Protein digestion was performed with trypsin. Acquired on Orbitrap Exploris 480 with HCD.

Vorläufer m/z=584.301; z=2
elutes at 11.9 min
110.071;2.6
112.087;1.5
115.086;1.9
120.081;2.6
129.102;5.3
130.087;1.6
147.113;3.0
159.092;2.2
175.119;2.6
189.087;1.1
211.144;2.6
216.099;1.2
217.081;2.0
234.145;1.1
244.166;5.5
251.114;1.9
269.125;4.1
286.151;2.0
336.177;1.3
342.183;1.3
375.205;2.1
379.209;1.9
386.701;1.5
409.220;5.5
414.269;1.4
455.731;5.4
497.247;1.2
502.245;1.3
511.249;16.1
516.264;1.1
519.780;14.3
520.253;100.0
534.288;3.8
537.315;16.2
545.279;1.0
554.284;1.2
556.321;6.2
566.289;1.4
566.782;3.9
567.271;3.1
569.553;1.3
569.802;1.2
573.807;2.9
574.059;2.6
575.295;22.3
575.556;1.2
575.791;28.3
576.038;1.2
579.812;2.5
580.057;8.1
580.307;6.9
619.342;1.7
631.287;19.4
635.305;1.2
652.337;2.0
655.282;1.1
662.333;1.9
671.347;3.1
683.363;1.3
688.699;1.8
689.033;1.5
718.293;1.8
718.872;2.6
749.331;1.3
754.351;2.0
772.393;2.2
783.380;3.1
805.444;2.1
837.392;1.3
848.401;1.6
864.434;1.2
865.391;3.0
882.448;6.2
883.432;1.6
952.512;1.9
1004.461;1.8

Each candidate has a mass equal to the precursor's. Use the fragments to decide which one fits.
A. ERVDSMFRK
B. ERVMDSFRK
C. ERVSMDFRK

B, i.e. ERVMDSFRK. Matched b and y ions per candidate: 7 for A, 11 for B and 7 for C.

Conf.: 99%
Peak annotations:
y1 147.11
y4 537.32
y5 652.34
y6 783.38
y7 882.45
y8++ 519.78
b2 286.15
b4 516.26
b5 631.29
b7 865.39
b8++ 511.25
y1-H2O 129.10
y1-NH3 130.09
y5-NH3 635.31
y7-H2O 864.43
b2-NH3 269.13
b8-NH3 1004.46
b8-H2O++ 502.25
a7 837.39
prec-H2O++ 575.30
prec-NH3++ 575.79
imm. R-NH3 112.09
imm. F 120.08